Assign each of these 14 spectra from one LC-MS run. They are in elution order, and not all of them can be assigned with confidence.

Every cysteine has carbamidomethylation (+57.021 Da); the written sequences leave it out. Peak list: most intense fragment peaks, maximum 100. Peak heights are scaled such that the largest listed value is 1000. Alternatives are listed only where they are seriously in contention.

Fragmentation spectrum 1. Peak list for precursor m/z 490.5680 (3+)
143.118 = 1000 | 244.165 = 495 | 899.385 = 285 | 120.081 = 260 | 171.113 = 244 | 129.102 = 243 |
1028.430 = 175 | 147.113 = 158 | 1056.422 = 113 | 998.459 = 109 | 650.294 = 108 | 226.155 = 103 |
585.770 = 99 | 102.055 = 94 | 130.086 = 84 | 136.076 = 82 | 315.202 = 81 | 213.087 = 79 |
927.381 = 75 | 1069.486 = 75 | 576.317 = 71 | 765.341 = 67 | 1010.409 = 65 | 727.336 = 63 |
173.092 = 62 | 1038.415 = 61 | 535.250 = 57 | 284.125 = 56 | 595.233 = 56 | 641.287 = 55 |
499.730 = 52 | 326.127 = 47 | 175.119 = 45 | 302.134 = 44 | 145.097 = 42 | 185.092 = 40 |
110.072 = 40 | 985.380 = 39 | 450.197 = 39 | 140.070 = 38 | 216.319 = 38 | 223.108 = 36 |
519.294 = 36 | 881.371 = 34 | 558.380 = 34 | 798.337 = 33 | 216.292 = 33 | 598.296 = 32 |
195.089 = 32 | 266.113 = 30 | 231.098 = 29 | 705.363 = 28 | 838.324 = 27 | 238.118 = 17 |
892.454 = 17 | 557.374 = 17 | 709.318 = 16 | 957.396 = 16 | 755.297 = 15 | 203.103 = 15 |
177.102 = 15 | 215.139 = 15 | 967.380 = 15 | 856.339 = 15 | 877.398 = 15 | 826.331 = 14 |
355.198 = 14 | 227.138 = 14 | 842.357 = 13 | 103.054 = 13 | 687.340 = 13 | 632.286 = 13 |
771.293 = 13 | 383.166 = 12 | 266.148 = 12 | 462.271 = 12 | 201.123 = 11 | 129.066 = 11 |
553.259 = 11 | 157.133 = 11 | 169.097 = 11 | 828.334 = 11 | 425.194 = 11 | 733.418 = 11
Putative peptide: GLETAVGDEGGFAPK plus a sodium ion in place of a proton (+21.982 Da), site not determined (90%)
Neutral mass: 1468.682 Da
What each peak is: 102.055 = immonium E | 120.081 = immonium F | 129.102 = y1-H2O | 130.086 = y1-NH3 | 143.118 = a2 | 145.097 = int TA-CO | 147.113 = y1 | 169.097 = int AP | 171.113 = b2 | 173.092 = int TA | 203.103 = int ET-CO | 213.087 = int ET-H2O | 226.155 = y2-H2O | 227.138 = y2-NH3 | 231.098 = int ET | 244.165 = y2 | 284.125 = int ETA-H2O | 302.134 = int ETA | 315.202 = y3 | 450.197 = y9^2+ | 462.271 = y4 | 499.730 = y10^2+ | 519.294 = y5 | 535.250 = y11^2+ | 576.317 = y6 | 585.770 = y12^2+ | 641.287 = y13-H2O^2+ | 650.294 = y13^2+ | 687.340 = y7-H2O | 705.363 = y7 | 765.341 = b8 | 842.357 = y8 | 881.371 = y9-H2O | 899.385 = y9 | 998.459 = y10 | 1069.486 = y11

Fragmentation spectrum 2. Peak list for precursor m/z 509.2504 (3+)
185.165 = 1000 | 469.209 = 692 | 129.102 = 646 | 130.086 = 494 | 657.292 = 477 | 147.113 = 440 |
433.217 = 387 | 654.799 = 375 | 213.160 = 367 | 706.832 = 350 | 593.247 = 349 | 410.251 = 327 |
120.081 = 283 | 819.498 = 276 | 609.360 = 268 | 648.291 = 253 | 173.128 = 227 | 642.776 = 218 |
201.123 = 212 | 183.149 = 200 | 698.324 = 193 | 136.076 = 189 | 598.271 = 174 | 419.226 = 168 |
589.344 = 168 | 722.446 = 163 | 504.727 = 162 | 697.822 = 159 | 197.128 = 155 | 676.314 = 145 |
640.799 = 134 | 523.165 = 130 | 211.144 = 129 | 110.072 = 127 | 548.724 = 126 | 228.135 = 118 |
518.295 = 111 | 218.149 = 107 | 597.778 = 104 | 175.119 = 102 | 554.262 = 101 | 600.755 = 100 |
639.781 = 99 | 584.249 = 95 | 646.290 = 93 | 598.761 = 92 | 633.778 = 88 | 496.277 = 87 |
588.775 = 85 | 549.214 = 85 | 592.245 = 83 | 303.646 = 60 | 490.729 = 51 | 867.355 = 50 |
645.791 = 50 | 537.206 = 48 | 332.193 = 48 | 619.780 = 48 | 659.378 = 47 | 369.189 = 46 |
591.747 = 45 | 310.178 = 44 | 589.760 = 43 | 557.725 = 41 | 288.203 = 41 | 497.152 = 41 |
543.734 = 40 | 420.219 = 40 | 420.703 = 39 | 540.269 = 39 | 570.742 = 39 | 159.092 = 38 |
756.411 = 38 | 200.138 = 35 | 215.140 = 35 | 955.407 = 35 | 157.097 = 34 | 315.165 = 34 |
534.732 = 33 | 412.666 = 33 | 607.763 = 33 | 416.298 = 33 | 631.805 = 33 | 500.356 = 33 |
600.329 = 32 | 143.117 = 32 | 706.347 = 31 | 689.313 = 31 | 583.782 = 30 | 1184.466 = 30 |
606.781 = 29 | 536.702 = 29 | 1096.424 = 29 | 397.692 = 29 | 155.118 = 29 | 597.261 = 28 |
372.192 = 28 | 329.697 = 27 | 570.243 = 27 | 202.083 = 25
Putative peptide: IVLNMGVGDAVSNAK with a calcium ion in place of two protons (+37.947 Da) (unlocalised) (90%)
Neutral mass: 1524.729 Da
What each peak is: 129.102 = y1-H2O | 130.086 = y1-NH3 | 147.113 = y1 | 157.097 = int GV | 185.165 = a2 | 200.138 = y2-H2O | 201.123 = y2-NH3 | 202.083 = int SN | 213.160 = b2 | 218.149 = y2 | 228.135 = int LN | 315.165 = y3-NH3 | 332.193 = y3 | 419.226 = y4 | 469.209 = y10-H2O^2+ | 518.295 = y5 | 534.732 = y11-H2O^2+ | 543.734 = y11^2+ | 591.747 = y12-H2O^2+ | 592.245 = y12-NH3^2+ | 600.755 = y12^2+ | 648.291 = y13-H2O^2+ | 657.292 = y13^2+ | 697.822 = y14-H2O^2+ | 698.324 = y14-NH3^2+ | 706.832 = y14^2+ | 955.407 = y10

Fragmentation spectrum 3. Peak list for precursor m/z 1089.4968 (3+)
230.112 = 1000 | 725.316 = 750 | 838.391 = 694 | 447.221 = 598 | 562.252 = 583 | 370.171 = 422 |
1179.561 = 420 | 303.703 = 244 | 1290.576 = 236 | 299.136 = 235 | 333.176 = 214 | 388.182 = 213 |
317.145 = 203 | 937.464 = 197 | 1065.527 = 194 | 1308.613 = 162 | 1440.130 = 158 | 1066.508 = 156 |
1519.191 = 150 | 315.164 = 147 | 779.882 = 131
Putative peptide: TQSAWNSDSEKPFDDHLQ[Deamidated]NGAVLYDNEGK (55%); else TQSAWNSDSEKPFDDHLQN[Deamidated]GAVLYDNEGK (20%); else TQSAWNSDSEKPFDDHLQNGAVLYDNEGK selected as M+1 (15%)
Neutral mass: 3265.469 Da
What each peak is (first sequence): 230.112 = b2 | 299.136 = b3-H2O | 315.164 = y3-H2O | 317.145 = b3 | 333.176 = y3 | 370.171 = b4-H2O | 388.182 = b4 | 447.221 = y4 | 562.252 = y5 | 725.316 = y6 | 779.882 = y14^2+ | 838.391 = y7 | 937.464 = y8 | 1065.527 = y10 | 1179.561 = y11 | 1290.576 = y12-H2O | 1308.613 = y12 | 1440.130 = y25^2+ | 1519.191 = y27^2+

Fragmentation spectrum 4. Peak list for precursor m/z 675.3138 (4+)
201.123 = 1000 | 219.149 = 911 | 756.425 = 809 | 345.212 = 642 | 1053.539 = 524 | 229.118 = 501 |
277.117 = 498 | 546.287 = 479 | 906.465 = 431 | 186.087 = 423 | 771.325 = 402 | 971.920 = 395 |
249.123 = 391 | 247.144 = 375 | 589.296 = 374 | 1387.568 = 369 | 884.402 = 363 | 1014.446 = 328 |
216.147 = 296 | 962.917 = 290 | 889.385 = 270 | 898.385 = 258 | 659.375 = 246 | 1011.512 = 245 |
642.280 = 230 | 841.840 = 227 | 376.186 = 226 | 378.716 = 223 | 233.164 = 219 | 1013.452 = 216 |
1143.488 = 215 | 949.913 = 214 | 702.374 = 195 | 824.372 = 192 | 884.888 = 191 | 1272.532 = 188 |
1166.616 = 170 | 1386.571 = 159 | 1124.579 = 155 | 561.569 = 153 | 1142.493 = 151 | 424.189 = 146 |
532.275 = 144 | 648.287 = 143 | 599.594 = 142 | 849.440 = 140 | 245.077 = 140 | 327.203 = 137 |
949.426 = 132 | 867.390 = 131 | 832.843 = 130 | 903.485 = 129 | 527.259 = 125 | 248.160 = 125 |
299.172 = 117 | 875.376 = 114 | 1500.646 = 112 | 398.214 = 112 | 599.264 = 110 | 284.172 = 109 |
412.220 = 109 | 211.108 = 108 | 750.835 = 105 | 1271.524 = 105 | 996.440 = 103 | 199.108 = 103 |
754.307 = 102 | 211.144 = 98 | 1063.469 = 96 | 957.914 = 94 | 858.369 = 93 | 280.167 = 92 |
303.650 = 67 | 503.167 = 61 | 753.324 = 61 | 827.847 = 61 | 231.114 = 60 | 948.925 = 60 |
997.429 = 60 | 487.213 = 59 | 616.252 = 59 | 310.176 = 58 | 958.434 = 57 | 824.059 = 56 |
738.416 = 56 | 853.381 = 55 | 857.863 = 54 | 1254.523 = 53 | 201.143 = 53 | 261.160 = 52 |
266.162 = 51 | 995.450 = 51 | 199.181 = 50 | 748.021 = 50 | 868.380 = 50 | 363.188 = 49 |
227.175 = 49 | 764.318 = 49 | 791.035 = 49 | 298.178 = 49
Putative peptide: EVVEAMCENTERPVIFPISNPTK and a calcium ion in place of two protons (+37.947 Da), position not fixed by the fragments (40%)
Neutral mass: 2697.226 Da
What each peak is: 201.123 = a2 | 211.108 = b2-H2O | 229.118 = b2 | 248.160 = y2 | 280.167 = int PIS-H2O | 298.178 = int PIS | 310.176 = b3-H2O | 327.203 = y3-H2O | 345.212 = y3 | 378.716 = y7^2+ | 412.220 = int PISN | 546.287 = y5 | 659.375 = y6 | 738.416 = y7-H2O | 748.021 = y19^3+ | 756.425 = y7 | 791.035 = y20^3+ | 824.059 = y21^3+ | 832.843 = b14-H2O^2+ | 841.840 = b14^2+ | 889.385 = b15-H2O^2+ | 898.385 = b15^2+ | 903.485 = y8 | 962.917 = b16-H2O^2+ | 971.920 = b16^2+

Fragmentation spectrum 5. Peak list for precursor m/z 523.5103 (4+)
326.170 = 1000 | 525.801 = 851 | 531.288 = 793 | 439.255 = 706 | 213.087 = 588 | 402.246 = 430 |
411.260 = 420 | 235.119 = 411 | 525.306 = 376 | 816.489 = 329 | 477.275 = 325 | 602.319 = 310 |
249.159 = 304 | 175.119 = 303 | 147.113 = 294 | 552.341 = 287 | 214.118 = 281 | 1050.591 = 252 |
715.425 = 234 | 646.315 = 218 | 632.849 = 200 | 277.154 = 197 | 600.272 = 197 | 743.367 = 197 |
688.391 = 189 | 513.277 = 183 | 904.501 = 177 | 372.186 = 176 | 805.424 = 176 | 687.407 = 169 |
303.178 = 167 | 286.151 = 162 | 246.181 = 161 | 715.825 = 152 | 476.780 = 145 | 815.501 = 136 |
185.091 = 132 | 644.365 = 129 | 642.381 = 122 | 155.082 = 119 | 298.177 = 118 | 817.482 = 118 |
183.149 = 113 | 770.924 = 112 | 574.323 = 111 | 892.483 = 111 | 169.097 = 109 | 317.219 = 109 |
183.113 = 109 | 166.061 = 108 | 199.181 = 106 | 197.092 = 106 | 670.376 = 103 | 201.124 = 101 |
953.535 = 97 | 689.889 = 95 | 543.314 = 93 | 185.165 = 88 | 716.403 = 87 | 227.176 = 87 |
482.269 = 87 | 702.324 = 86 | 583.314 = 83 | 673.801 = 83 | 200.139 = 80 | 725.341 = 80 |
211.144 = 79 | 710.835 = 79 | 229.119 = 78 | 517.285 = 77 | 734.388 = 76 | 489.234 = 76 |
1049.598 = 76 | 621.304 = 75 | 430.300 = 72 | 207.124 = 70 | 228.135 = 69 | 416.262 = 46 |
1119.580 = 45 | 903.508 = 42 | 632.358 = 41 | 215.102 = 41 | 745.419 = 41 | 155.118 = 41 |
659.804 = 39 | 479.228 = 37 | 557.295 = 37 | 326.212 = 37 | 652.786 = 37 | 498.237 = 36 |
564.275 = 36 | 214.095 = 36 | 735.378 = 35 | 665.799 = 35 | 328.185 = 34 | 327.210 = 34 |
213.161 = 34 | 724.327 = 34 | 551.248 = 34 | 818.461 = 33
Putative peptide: VNIIDTPGHVDFTIEVQR + a calcium ion in place of two protons (+37.947 Da) (site open) (90%)
Neutral mass: 2090.012 Da
What each peak is: 175.119 = y1 | 197.092 = b2-NH3 | 214.118 = b2 | 286.151 = y2-NH3 | 303.178 = y2 | 402.246 = y3 | 513.277 = y4-H2O | 531.288 = y4 | 551.248 = y14^3+ | 600.272 = b11^2+ | 644.365 = y5 | 673.801 = b12^2+ | 724.327 = b13^2+ | 745.419 = y6 | 892.483 = y7

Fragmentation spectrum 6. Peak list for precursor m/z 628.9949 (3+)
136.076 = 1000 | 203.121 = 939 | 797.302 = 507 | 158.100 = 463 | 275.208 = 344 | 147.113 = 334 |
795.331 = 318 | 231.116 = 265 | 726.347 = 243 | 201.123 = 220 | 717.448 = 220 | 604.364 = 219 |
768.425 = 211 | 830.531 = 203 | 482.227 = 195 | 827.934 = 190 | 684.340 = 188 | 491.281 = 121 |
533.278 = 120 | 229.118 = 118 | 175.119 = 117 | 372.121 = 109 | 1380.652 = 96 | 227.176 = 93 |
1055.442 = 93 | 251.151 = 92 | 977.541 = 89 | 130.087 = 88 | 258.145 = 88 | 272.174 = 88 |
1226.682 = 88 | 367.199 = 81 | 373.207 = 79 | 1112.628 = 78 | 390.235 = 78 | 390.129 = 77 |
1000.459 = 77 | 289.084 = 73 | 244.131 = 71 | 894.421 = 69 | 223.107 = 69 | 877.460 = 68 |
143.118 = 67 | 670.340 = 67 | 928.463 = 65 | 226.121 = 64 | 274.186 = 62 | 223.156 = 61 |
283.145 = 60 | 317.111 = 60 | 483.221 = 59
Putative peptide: MVADLENPYLLITDKK, carrying a sodium ion in place of a proton (+21.982 Da) at an undetermined site (90%)
Neutral mass: 1883.963 Da
What each peak is: 130.087 = y1-NH3 | 136.076 = immonium Y | 147.113 = y1 | 203.121 = a2 | 227.176 = int LL | 231.116 = b2 | 244.131 = int DK | 275.208 = y2 | 373.207 = y3-NH3 | 390.235 = y3 | 491.281 = y4 | 604.364 = y5 | 717.448 = y6 | 795.331 = b7 | 827.934 = y14^2+ | 830.531 = y7 | 877.460 = y15^2+ | 1055.442 = b9

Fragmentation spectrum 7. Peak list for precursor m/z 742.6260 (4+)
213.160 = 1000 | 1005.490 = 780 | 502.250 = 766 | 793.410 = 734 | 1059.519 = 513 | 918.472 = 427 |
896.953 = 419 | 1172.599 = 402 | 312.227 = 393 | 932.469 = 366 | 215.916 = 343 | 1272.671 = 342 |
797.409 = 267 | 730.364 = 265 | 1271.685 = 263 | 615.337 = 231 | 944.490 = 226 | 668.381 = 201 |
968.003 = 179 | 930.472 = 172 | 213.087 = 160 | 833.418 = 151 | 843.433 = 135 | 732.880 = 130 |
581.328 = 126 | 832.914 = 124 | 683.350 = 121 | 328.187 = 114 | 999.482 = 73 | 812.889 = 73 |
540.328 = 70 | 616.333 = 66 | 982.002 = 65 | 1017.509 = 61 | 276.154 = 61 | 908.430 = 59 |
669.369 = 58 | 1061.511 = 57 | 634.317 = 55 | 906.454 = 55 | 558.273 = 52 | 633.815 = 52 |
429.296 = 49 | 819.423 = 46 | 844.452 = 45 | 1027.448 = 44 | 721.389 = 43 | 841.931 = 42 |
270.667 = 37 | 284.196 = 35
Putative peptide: unidentified
Neutral mass: 2966.475 Da

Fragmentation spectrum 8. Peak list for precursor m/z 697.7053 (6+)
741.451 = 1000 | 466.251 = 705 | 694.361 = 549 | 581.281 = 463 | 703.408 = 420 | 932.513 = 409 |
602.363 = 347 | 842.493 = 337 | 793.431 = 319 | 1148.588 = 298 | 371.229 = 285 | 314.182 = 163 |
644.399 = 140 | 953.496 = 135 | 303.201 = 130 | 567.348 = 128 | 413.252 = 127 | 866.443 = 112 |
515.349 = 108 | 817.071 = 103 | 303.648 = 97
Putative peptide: NKAVVGGNAFSHESGIHQDGFLKNPLTYEIITPELVGVK selected as M+2 (55%)
Neutral mass: 4180.188 Da (M+2 peak)
What each peak is: 303.201 = y3 | 314.182 = b3 | 371.229 = y7^2+ | 413.252 = b4 | 515.349 = y5 | 644.399 = y6 | 694.361 = precursor-H2O^6+ | 741.451 = y7 | 793.431 = b9-H2O | 842.493 = y8

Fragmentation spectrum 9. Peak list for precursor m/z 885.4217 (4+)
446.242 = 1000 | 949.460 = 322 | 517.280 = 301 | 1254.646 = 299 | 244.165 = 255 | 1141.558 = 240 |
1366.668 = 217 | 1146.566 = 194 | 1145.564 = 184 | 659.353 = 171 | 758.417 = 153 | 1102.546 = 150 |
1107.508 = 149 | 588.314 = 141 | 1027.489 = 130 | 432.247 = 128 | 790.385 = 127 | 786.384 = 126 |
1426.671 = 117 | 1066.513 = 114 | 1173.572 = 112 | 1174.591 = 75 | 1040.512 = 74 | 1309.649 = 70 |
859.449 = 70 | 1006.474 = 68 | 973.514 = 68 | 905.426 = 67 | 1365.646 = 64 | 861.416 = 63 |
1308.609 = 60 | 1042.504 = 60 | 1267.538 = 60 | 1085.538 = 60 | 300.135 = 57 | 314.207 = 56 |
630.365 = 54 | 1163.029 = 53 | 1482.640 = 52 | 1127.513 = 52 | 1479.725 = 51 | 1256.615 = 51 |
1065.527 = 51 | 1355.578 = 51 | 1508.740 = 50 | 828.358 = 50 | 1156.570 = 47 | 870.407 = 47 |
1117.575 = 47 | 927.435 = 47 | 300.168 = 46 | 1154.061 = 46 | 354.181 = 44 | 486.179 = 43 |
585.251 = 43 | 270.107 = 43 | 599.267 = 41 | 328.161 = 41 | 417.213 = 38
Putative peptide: TIVFNTNHDVLDGTETVISGASCTTN[Deamidated]CLAPMAK (90%)
Neutral mass: 3537.658 Da | Residues whose order the peaks leave open: T1-V3, F4-D9, D12-G13, T14-S19, G20-S22, P30-K33
What each peak is: 300.135 = int APM | 314.207 = b3 | 446.242 = y4 | 517.280 = y5 | 630.365 = y6 | 790.385 = y7 | 870.407 = b16-H2O^2+ | 905.426 = y8 | 1006.474 = y9 | 1042.504 = b9 | 1107.508 = y10 | 1141.558 = b10 | 1254.646 = b11 | 1267.538 = y11 | 1308.609 = b25-H2O^2+ | 1426.671 = b13 | 1482.640 = y14

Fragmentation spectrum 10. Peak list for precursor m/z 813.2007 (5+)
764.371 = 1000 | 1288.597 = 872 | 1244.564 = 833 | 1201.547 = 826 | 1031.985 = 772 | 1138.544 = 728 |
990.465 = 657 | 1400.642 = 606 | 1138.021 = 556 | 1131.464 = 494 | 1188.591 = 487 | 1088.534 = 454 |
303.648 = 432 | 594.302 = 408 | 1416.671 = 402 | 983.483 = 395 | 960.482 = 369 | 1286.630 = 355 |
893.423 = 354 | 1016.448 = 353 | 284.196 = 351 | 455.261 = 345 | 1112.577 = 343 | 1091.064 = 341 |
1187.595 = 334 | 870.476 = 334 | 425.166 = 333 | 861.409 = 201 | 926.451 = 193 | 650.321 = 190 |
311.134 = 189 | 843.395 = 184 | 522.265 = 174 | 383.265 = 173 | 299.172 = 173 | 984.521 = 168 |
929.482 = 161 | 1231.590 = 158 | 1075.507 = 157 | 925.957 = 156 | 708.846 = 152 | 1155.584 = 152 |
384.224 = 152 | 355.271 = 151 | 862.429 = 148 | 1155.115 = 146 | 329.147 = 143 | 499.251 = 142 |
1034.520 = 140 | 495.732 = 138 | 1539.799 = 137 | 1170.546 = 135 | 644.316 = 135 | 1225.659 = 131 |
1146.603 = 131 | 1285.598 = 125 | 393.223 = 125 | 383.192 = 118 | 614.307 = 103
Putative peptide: ALAQAGFDSVQVVEAQAVPDPDFSTVKSPNPENQEAFR selected as M+3 (90%); else ALAQAGFDSVQVVEAQ[Deamidated]AVPDPDFSTVKSPNPENQEAFR selected as M+2 (5%)
Neutral mass: 4060.967 Da (M+3 peak) | Residues whose order the peaks leave open: A1-Q4, G6-S9, V13-V18, P19-D20, F23-V26, P29-N30, A36-R38
What each peak is (first sequence): 299.172 = int QAV | 311.134 = int EAQ-H2O | 329.147 = int EAQ | 383.192 = int AVPD | 384.224 = b4 | 393.223 = y3 | 425.166 = int PDPD | 455.261 = b5 | 495.732 = y8^2+ | 522.265 = y4 | 650.321 = y5 | 708.846 = y12^2+ | 764.371 = y6 | 843.395 = b9-H2O | 861.409 = b9 | 893.423 = y7 | 925.957 = y16^2+ | 926.451 = y16^2+ iso1 | 960.482 = b10 | 983.483 = y17^2+ | 990.465 = y8 | 1031.985 = y18^2+ | 1088.534 = b11 | 1138.021 = y20^2+ | 1187.595 = b12 | 1188.591 = b12 iso1 | 1201.547 = y10 | 1288.597 = y11 | 1416.671 = y12

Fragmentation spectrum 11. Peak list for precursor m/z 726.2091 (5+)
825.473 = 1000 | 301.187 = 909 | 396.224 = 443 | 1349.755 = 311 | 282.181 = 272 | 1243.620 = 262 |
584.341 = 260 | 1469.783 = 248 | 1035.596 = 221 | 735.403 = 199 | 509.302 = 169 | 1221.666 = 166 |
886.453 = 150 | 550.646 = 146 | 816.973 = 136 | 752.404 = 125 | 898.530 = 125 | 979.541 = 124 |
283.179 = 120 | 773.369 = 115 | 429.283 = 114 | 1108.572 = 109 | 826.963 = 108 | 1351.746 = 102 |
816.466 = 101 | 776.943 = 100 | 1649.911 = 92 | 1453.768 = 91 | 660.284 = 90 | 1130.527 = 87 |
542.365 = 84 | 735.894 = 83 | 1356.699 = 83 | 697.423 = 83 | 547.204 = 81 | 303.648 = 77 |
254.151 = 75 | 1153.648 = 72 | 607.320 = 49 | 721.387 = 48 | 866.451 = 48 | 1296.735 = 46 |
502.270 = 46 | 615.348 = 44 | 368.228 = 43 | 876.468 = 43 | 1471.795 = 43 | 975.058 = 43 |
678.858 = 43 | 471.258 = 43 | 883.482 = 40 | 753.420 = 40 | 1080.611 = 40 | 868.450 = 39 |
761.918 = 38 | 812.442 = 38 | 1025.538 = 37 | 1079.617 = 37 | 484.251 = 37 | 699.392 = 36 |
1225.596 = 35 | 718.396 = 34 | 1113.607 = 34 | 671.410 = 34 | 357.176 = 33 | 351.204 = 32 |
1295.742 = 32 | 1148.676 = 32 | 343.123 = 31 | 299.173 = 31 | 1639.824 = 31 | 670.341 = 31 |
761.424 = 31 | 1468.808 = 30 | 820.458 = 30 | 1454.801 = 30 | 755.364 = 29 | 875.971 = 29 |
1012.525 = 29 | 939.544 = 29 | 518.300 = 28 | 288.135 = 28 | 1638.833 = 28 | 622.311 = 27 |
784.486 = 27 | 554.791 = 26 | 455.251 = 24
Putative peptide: IISGSEADIKVGN[Deamidated]ALPLANIPVGTFIHNIELKPGK (95%)
Neutral mass: 3626.009 Da | Residues whose order the peaks leave open: I1-D8, K10-V11, G12-A14, P16-A18, N19-I20, V22-T24, P33-K35
What each peak is: 254.151 = int PVG | 282.181 = int ALP | 299.173 = int LAN | 301.187 = y3 | 357.176 = int NIE | 396.224 = int PLAN | 429.283 = y4 | 509.302 = y9-H2O^2+ | 518.300 = y9^2+ | 542.365 = y5 | 550.646 = y15^3+ | 615.348 = int PVGTFI | 670.341 = b14-NH3^2+ | 671.410 = y6 | 678.858 = b14^2+ | 718.396 = y13-H2O^2+ | 735.403 = b15^2+ | 755.364 = b8-H2O | 773.369 = b8 | 776.943 = y14^2+ | 784.486 = y7 | 816.466 = y15-H2O^2+ | 816.973 = y15-NH3^2+ | 825.473 = y15^2+ | 868.450 = b9-H2O | 875.971 = b18^2+ | 876.468 = b18^2+ iso1 | 886.453 = b9 | 898.530 = y8 | 1035.596 = y9 | 1079.617 = y20^2+ | 1113.607 = b11 | 1148.676 = y10 | 1295.742 = y11 | 1296.735 = b26^2+ | 1356.699 = b14 | 1469.783 = b15 | 1649.911 = y15

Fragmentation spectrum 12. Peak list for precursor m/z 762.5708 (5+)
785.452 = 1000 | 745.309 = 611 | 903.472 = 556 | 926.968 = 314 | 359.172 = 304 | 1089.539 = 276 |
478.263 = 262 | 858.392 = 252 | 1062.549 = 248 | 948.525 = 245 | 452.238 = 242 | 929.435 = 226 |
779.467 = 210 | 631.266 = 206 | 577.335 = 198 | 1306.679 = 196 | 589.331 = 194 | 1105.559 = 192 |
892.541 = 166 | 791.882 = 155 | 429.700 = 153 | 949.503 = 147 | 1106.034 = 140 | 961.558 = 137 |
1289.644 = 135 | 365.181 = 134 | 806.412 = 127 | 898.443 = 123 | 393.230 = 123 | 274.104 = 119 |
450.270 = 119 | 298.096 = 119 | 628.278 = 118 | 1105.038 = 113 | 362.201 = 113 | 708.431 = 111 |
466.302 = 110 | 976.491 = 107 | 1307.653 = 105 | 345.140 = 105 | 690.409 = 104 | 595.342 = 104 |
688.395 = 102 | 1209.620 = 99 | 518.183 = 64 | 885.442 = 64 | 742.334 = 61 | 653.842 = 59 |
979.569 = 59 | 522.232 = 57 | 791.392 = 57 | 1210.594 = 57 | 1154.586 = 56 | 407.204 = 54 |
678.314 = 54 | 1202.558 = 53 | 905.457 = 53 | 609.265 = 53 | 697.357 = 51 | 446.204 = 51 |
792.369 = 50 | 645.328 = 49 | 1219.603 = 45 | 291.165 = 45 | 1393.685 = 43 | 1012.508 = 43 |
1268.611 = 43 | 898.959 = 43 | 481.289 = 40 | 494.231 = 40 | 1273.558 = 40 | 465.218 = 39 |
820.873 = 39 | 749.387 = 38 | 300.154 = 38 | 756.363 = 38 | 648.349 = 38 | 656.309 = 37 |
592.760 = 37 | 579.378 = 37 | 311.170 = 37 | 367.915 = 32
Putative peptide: unassigned
Neutral mass: 3807.818 Da

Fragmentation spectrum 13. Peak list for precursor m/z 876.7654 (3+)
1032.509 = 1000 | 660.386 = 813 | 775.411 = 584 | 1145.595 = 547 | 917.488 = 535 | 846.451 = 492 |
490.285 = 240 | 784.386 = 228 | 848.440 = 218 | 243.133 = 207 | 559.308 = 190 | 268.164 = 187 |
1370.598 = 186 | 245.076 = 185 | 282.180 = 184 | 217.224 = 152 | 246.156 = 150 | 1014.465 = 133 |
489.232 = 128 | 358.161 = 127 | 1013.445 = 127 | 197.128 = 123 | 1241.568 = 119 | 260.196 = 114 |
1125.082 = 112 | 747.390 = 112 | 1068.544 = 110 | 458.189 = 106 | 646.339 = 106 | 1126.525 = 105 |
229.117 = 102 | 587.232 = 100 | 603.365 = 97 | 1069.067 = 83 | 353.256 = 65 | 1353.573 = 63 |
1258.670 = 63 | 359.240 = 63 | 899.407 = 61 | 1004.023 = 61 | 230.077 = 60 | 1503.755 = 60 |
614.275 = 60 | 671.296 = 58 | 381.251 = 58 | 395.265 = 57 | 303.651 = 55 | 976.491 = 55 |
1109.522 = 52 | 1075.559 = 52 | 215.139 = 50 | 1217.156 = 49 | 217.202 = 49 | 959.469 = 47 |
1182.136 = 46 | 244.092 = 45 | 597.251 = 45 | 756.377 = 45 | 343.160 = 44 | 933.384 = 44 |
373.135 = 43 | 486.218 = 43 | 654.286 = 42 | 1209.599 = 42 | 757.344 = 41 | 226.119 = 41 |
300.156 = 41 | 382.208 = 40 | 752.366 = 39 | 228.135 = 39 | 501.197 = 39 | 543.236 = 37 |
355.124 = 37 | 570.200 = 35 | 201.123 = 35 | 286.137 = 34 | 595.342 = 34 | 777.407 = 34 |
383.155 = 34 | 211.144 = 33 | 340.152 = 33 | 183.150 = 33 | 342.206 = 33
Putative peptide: IEN[Deamidated]QQGIDNIDEIIDAADGIMIAR (98%)
Neutral mass: 2627.274 Da | Residues whose order the peaks leave open: I1-E2, A23-R24
What each peak is: 201.123 = int ID-CO | 215.139 = a2 | 228.135 = int NI | 229.117 = int ID | 230.077 = int DN | 243.133 = b2 | 244.092 = int N[Deamidated]Q | 245.076 = int EN[Deamidated] | 246.156 = y2 | 286.137 = int GID | 300.156 = int IDA | 340.152 = b3-H2O | 343.160 = int IDN | 355.124 = int EN[Deamidated]Q-H2O | 358.161 = b3 | 359.240 = y3 | 373.135 = int EN[Deamidated]Q | 458.189 = int DNID | 486.218 = b4 | 490.285 = y4 | 597.251 = b5-NH3 | 603.365 = y5 | 614.275 = b5 | 660.386 = y6 | 671.296 = b6 | 775.411 = y7 | 784.386 = b7 | 846.451 = y8 | 899.407 = b8 | 917.488 = y9 | 1013.445 = b9 | 1032.509 = y10 | 1109.522 = b10-NH3 | 1126.525 = b10 | 1145.595 = y11 | 1241.568 = b11 | 1258.670 = y12 | 1353.573 = b12-NH3 | 1370.598 = b12

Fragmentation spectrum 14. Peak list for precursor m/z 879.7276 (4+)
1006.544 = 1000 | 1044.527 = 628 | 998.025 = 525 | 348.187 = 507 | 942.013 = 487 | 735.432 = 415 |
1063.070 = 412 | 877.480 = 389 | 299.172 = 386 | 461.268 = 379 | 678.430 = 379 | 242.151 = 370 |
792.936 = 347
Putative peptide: AVAGFLLENEIAYIQEAVDN[Deamidated]PVRPFIAILGGSK (75%)
Neutral mass: 3514.881 Da
What each peak is: 242.151 = b3 | 299.172 = b4 | 348.187 = y4 | 461.268 = y5 | 735.432 = y14^2+ | 792.936 = y15^2+ | 998.025 = y19-NH3^2+ | 1006.544 = y19^2+ | 1044.527 = b10 | 1063.070 = y20^2+

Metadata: The analysed material came from Streptococcus mutans serotype C. Sample details: material: cytoplasmic membrane; medium: Terleckyj defined medium; genotype: srtA deletion. Cleavage enzyme: trypsin. The data come from Q Exactive HF.